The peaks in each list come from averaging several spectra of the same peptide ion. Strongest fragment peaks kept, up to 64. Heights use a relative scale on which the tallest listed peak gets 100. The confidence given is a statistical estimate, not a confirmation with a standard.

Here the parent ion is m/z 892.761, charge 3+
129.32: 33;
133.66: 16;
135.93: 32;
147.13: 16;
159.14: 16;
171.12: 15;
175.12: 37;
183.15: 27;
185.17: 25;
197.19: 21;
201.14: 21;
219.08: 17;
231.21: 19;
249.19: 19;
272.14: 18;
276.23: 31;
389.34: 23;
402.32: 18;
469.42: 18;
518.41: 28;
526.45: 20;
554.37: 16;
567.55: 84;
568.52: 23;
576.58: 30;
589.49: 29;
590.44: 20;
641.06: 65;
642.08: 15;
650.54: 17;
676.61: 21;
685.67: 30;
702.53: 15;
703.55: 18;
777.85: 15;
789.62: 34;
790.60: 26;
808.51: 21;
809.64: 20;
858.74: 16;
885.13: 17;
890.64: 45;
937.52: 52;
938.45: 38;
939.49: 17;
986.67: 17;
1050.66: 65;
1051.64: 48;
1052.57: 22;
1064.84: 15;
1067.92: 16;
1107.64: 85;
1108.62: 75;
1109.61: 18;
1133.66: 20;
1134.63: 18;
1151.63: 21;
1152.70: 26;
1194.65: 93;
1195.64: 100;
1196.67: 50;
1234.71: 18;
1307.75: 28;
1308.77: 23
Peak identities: 175.12 y1, 276.23 y2, 389.34 y3, 518.41 y4, 589.49 y5, 702.53 y6, 789.62 y7, 890.64 y8, 1050.66 y9, 1107.64 y10, 554.37 y10++, 1194.65 y11, 1307.75 y12, 808.51 b6, 937.52 b7, 469.42 b7++, 1151.63 b9, 576.58 b9++, 685.67 b11++, 1133.66 b9-H2O, 676.61 b11-H2O++, 885.13 b15-H2O++, 938.45 b7 13C, 1051.64 y9 13C, 1108.62 y10 13C, 1308.77 y12 13C
Putative peptide: M(+15.99)LRDEFELTM(+15.99)ALSGC(+57.02)TSLAEITR (prob. 99%)
Modifications: oxidation on M1, oxidation on M10 and carbamidomethylation on C15; Elemental formula: C111H186N30O40S3; Calculated monoisotopic mass: 2675.2605 Da; Share of listed intensity explained: 49%; Cleavages seen: 15 of 22; From protein: Glycolate oxidase 1 (GO1, A0A3L6E0R4); Species: Zea mays

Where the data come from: The sample comes from Zea mays. Dissociation method: HCD. Expect fragment mass errors of up to 0.5 m/z.